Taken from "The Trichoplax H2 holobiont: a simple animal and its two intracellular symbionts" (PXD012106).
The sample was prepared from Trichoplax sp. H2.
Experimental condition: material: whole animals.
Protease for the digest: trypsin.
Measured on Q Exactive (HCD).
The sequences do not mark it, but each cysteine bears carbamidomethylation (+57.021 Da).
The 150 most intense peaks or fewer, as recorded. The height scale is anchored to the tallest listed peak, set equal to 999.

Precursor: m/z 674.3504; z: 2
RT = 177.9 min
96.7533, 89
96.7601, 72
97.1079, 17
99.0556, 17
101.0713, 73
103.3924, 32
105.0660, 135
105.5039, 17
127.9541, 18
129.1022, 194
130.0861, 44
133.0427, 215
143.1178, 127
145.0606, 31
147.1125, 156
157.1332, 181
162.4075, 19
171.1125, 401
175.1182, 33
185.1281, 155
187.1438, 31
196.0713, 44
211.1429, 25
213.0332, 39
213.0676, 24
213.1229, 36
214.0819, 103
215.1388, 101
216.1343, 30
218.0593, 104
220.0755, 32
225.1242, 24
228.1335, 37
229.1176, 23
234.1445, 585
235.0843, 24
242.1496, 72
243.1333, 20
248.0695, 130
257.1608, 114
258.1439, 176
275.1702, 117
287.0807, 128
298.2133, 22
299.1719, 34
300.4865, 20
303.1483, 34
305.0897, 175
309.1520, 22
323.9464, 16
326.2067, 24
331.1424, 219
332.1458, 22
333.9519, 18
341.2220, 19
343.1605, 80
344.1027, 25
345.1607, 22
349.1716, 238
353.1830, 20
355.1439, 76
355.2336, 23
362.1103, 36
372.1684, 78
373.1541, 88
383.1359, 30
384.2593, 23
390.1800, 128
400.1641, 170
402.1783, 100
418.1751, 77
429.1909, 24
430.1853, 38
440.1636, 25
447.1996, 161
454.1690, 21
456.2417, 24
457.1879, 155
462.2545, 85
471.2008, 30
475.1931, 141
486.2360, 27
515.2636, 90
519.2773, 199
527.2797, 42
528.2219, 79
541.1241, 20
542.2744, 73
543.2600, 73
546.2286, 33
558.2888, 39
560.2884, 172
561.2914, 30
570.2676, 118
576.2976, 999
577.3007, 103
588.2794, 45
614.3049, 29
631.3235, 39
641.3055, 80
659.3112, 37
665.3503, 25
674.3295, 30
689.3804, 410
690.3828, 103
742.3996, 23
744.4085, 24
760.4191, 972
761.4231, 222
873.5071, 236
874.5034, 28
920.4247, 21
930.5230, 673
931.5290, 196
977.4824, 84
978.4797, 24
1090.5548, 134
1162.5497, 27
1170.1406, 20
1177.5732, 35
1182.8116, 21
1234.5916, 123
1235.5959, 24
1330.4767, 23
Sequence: LGSCGIAIGGLDSK
P(correct): 99%
Runners-up: -
Precursor error: -0.1 ppm
Explained intensity: 77%
Bonds covered: 12 of 13
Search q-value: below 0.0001
Explained peaks:
m/z 129.1022: y1-H2O
m/z 130.0861: y1-NH3
m/z 133.0427: imm. C(cam)
m/z 143.1178: a2
m/z 145.0606: internal-GS
m/z 147.1125: y1
m/z 157.1332: internal-IA-CO
m/z 171.1125: b2
m/z 185.1281: internal-IA
m/z 216.1343: y2-H2O
m/z 218.0593: internal-CG
m/z 220.0755: internal-SC-CO
m/z 228.1335: internal-IGG
m/z 229.1176: internal-LD
m/z 234.1445: y2
m/z 242.1496: internal-GIA
m/z 248.0695: internal-SC
m/z 258.1439: b3
m/z 287.0807: internal-GSC-H2O
m/z 298.2133: internal-IAI
m/z 299.1719: internal-AIGG
m/z 305.0897: internal-GSC
m/z 331.1424: internal-CGI
m/z 332.1458: internal-CGI M+1
m/z 343.1605: internal-GGLD
m/z 349.1716: y3
m/z 355.2336: internal-GIAI
m/z 362.1103: internal-GSCG
m/z 390.1800: a4
m/z 400.1641: b4-H2O
m/z 402.1783: internal-CGIA
m/z 418.1751: b4
m/z 447.1996: a5
m/z 457.1879: b5-H2O
m/z 462.2545: y4
m/z 475.1931: b5
m/z 519.2773: y5
m/z 558.2888: y6-H2O
m/z 560.2884: a6
m/z 561.2914: a6 M+1
m/z 570.2676: b6-H2O
m/z 576.2976: y6
m/z 577.3007: y6 M+1
m/z 588.2794: b6
m/z 631.3235: a7
m/z 641.3055: b7-H2O
m/z 659.3112: b7
m/z 665.3503: prec-H2O++
m/z 689.3804: y7
m/z 690.3828: y7 M+1
m/z 760.4191: y8
m/z 761.4231: y8 M+1
m/z 873.5071: y9
m/z 874.5034: y9 M+1
m/z 930.5230: y10
m/z 931.5290: y10 M+1
m/z 1090.5548: y11